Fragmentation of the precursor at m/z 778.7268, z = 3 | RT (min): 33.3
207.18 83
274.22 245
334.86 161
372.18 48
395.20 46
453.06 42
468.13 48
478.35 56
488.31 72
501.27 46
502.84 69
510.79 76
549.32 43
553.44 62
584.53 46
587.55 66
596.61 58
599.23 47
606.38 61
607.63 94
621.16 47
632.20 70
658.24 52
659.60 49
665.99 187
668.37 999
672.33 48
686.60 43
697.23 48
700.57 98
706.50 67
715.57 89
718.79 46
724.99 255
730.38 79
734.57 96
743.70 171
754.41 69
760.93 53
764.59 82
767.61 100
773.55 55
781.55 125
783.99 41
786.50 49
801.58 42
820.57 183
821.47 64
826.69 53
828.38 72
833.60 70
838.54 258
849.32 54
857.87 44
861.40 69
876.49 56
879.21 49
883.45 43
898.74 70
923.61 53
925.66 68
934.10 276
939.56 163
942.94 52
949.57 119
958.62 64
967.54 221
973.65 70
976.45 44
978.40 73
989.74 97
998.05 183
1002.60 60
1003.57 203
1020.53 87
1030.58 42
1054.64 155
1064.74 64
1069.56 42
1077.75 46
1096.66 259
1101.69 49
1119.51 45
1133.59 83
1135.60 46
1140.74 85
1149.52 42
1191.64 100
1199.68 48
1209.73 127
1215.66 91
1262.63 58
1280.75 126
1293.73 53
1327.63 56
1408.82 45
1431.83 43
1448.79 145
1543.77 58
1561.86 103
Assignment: AYKDDIDKAIEEGIPM(cam)VDVR
Chance of being right: 70%
Ions assigned:
- b13++, 724.99
- y2, 274.22
- b9-NH3, 1003.57
- y9-H2O, 1054.64
- b13, 1448.79
- b14++, 781.55
- b8, 949.57
- b14, 1561.86
- b9, 1020.53
- b10, 1133.59
- a2, 207.18
- y4, 488.31
- b17++, 973.65
- y8-H2O, 925.66
- b6, 706.50
- b9-H2O, 1002.60
- b11, 1262.63
- b4, 478.35
- y6, 773.55

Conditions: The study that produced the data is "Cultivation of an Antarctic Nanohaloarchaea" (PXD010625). Enzyme used for proteolysis: trypsin. Instrument: Orbitrap Fusion Lumos. Expect fragment mass errors of up to 0.5 m/z.